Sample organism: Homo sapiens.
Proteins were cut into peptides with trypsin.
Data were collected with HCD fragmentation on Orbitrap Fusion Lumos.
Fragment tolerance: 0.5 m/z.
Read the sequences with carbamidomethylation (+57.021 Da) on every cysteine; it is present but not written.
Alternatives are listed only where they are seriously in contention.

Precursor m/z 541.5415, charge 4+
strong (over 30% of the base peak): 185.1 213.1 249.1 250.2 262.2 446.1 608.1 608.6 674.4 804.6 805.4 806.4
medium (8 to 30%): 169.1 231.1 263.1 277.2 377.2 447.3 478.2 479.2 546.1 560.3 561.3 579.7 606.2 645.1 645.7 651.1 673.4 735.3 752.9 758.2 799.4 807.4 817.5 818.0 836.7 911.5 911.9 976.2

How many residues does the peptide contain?
19 amino acid residues.

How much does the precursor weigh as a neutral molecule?
Neutral mass: 2162.137 Da; formula: (m/z − 1.00728) × 4.

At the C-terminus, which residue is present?
Arginine, written R.

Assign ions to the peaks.
y2 +SR at 262.2 | y3 +D at 377.2 | y4 +T at 478.2 | y5 +K at 606.2 | y13++ at 752.9 | y14++ +E at 817.5 | y16++ +GM at 911.5 | y16+++ at 608.1 | y17++ +E at 976.2 | y17+++ at 651.1 | b2 +VL at 213.1 | b7 at 758.2 | a2 at 185.1

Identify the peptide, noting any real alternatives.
{"VLEGMEVVRKVESTKTDSR": "confident, 99%"}

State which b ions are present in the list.
b2 and b7.